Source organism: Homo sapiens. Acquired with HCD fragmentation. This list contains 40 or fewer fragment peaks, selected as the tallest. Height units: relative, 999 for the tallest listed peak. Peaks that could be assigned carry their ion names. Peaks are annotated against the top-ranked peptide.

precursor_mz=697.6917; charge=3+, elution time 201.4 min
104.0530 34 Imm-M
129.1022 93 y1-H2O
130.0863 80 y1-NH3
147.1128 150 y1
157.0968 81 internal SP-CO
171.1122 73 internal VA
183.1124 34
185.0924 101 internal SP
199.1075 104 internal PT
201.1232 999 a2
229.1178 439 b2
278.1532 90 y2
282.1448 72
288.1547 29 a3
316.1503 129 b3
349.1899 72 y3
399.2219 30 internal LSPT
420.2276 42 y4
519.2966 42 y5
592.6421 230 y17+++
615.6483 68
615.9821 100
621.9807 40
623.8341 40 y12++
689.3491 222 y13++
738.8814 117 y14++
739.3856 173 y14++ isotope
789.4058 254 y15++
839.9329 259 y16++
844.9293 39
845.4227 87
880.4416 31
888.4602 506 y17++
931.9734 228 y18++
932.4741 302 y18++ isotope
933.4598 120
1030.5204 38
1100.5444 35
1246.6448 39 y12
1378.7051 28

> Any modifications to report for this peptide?
No, there is none to report.

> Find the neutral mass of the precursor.
2090.053 Da, obtained as 3 × (m/z − 1.00728).

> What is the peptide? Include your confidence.
DLSPTTVMSEGARNIVAAMK [99%]